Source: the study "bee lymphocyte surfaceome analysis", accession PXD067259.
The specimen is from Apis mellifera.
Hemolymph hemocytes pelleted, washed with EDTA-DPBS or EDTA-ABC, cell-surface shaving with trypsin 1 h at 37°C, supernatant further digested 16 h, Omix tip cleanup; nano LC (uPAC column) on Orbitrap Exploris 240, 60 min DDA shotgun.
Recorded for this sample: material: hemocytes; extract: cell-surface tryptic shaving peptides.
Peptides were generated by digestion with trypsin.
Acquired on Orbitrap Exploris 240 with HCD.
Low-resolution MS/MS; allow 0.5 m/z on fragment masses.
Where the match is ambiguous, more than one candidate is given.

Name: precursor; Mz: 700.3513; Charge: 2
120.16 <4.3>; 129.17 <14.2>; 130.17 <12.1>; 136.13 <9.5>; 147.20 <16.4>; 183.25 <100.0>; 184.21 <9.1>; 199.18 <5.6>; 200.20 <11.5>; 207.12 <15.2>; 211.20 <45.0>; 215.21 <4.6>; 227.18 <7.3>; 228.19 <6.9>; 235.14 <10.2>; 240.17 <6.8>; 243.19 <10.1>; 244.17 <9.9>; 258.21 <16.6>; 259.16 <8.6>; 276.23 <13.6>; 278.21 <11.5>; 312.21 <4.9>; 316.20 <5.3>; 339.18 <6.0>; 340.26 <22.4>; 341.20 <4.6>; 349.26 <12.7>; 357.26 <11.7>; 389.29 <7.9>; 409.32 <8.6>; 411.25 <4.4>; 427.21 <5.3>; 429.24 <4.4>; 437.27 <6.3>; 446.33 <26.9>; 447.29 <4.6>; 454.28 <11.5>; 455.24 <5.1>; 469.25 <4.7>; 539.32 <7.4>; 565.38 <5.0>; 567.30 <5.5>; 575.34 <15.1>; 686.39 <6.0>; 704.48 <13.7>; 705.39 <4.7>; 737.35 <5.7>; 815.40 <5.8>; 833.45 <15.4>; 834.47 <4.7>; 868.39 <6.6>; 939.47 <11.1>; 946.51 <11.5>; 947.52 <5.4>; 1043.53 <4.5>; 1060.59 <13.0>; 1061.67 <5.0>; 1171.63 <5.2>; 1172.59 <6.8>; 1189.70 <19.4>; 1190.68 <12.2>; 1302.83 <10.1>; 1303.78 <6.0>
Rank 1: PLENLEEEGLEK
Conf.: 0.99
Elemental formula: C60H98N14O24; Calculated mass: 1398.6878 Da; Error: +0.1 ppm; Backbone bonds with an ion: 11 of 11; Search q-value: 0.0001; Order not fixed by the main ion series: none
Marked peaks: 129.17 = y1-H2O | 147.20 = y1 | 183.25 = a2 | 211.20 = b2 | 258.21 = y2-H2O | 276.23 = y2 | 312.21 = a3 | 340.26 = b3 | 389.29 = y3 | 429.24 = y4-NH3 | 437.27 = b4-NH3 | 446.33 = y4 | 447.29 = y4 M+1 | 454.28 = b4 | 539.32 = a5 | 567.30 = b5 | 575.34 = y5 | 686.39 = y6-H2O | 704.48 = y6 | 705.39 = y6 M+1 | 815.40 = y7-H2O | 833.45 = y7 | 834.47 = y7 M+1 | 946.51 = y8 | 947.52 = y8 M+1 | 1043.53 = y9-NH3 | 1060.59 = y9 | 1061.67 = y9 M+1 | 1171.63 = y10-H2O | 1172.59 = y10-NH3 | 1189.70 = y10 | 1190.68 = y10 M+1 | 1302.83 = y11 | 1303.78 = y11 M+1